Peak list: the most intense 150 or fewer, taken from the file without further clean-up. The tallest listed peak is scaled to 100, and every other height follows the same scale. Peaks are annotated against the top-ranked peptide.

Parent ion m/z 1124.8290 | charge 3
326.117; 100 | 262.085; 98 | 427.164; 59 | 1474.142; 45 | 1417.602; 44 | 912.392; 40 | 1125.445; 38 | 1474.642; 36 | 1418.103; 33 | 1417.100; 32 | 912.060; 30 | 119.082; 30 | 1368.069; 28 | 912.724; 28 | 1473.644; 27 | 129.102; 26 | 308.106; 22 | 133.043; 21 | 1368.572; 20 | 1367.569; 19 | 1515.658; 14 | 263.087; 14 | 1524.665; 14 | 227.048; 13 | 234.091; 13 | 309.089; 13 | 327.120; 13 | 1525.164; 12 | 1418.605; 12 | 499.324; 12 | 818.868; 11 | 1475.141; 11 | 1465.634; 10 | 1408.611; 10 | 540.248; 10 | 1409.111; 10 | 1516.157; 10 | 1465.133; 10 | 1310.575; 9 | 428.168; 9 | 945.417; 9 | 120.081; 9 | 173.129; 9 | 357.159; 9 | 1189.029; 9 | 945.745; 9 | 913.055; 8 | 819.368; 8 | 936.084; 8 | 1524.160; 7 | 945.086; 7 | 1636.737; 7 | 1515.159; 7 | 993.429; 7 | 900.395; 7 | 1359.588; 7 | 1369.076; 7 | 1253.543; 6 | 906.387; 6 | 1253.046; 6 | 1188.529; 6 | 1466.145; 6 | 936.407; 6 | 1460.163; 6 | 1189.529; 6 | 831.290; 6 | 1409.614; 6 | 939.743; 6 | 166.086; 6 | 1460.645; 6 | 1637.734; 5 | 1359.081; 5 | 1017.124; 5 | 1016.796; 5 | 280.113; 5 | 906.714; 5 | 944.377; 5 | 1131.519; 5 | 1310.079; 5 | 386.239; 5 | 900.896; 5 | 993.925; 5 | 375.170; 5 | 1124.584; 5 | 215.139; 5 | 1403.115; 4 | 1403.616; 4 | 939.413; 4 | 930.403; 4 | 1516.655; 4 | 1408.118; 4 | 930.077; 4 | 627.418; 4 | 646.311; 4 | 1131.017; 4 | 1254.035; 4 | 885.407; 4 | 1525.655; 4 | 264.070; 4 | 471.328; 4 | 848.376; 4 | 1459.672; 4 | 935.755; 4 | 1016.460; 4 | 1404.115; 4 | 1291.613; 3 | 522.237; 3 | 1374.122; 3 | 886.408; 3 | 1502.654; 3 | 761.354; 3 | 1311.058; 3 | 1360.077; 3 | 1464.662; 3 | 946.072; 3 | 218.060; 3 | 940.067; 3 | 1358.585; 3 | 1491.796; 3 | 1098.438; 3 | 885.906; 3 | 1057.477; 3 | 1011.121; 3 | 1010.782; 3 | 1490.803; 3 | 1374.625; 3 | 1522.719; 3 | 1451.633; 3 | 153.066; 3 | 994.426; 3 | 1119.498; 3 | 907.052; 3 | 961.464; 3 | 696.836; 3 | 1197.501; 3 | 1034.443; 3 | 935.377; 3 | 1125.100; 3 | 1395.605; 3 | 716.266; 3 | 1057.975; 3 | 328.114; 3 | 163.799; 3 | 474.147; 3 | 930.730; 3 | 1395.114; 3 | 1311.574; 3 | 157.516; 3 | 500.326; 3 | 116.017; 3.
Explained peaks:
166.086 y1 +F
326.117 y2 +C[Carbamidomethyl]
427.164 y3 +T
540.248 y4 +I
386.239 b4
499.324 b5 +I
627.418 b6 +K
1291.613 b11
646.311 b11²⁺
696.836 b12²⁺ +T
761.354 b13²⁺ +E
1636.737 b14 +D
818.868 b14²⁺
900.395 b15²⁺ +Y
993.429 b17²⁺ +GE
1057.477 b18²⁺ +K
1131.017 b19²⁺ +F
1188.529 b20²⁺ +D
1253.046 b21²⁺ +E
1310.079 b22²⁺ +N
1367.569 b23²⁺ +D
1417.100 b24²⁺ +V
1473.644 b25²⁺ +I
308.106 y2-H2O
522.237 y4-H2O
1358.585 b23-H2O²⁺
1408.118 b24-H2O²⁺
1408.611 b24-NH3²⁺
1464.662 b25-H2O²⁺
1465.133 b25-NH3²⁺
1515.159 b26-H2O²⁺
1515.658 b26-NH3²⁺
173.129 a2
471.328 a5
215.139 int(IT)
234.091 int(TC[Carbamidomethyl]-CO)
262.085 int(TC[Carbamidomethyl])
357.159 int(ITC[Carbamidomethyl]-H2O)
375.170 int(ITC[Carbamidomethyl])
474.147 int(DEND)
120.081 imm F
133.043 imm C(cam)
263.087 int(TC[Carbamidomethyl]) M+1
327.120 y2 M+1
428.168 y3 M+1
500.326 b5 M+1
819.368 b14²⁺ M+1
900.896 b15²⁺ M+1
993.925 b17²⁺ M+1
994.426 b17²⁺ M+2
1057.975 b18²⁺ M+1
1131.519 b19²⁺ M+1
1189.029 b20²⁺ M+1
1189.529 b20²⁺ M+2
1253.543 b21²⁺ M+1
1254.035 b21²⁺ M+2
1310.575 b22²⁺ M+1
1359.081 b23-H2O²⁺ M+1
1359.588 b23-H2O²⁺ M+2
1368.069 b23²⁺ M+1
1368.572 b23²⁺ M+2
1369.076 b23²⁺ M+3
1409.111 b24-NH3²⁺ M+1
1409.614 b24-NH3²⁺ M+2
1417.602 b24²⁺ M+1
1418.103 b24²⁺ M+2
1418.605 b24²⁺ M+3
1465.634 b25-NH3²⁺ M+1
1466.145 b25-NH3²⁺ M+2
1474.142 b25²⁺ M+1
1474.642 b25²⁺ M+2
1475.141 b25²⁺ M+3
1516.157 b26-NH3²⁺ M+1
1516.655 b26-NH3²⁺ M+2
1637.734 b14 M+1
First choice: SLKGIKTC[Carbamidomethyl]NC[Carbamidomethyl]ETEDYGEKFDENDVITC[Carbamidomethyl]F
Probability correct: 99%
Formula: C142H218N36O53S3 | Calculated monoisotopic mass: 3371.4632 Da | Matched intensity: 66% | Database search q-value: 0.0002

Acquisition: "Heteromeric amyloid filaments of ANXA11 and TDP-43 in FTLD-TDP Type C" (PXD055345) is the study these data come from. Organism: Homo sapiens. Experimental condition: material: prefrontal cortex, sarkosyl-insoluble filament extract; clinical group: FTLD-TDP type C; extract: sarkosyl-insoluble, chymotrypsin digest; fraction: 3. The sample was digested using chymotrypsin. Instrument: Q Exactive Plus (fragmentation by HCD).